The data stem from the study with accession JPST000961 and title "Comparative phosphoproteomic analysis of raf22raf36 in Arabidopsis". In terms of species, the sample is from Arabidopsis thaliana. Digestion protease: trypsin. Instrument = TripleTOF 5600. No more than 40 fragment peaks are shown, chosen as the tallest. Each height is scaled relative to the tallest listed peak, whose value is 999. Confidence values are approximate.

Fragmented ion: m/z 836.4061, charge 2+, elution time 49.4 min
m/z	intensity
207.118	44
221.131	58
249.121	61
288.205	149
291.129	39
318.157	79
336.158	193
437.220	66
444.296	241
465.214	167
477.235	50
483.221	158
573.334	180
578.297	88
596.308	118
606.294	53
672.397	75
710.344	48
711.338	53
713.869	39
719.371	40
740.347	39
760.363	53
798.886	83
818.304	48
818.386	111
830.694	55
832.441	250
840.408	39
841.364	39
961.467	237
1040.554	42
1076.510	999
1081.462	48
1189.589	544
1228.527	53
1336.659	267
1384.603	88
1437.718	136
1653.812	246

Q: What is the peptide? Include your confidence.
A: SFTFIDEC[Carbamidomethyl]VEGVLR
Confidence: very high, 99%

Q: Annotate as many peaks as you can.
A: y2 at 288.205 | y4 at 444.296 | y5 at 573.334 | y6 at 672.397 | y7 at 832.441 | y8 at 961.467 | y9 at 1076.510 | y10 at 1189.589 | y11 at 1336.659 | y12 at 1437.718 | b3 at 336.158 | b4 at 483.221 | b5 at 596.308 | b6 at 711.338 | b10 at 1228.527 | b12 at 1384.603 | y12-H2O(2+) at 710.344 | b4-H2O at 465.214 | b5-H2O at 578.297 | b9-H2O at 1081.462 | TFID internal at 477.235

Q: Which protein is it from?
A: GDP-mannose 3,5-epimerase (At5g28840, Q93VR3), residues 244 to 257.

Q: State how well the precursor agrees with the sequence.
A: The error is +0.1 ppm, given a calculated m/z of 836.4060.

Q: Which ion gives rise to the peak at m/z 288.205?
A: m/z 288.205 is labelled y2, which refers to the last 2 residues (LR), charge 1+.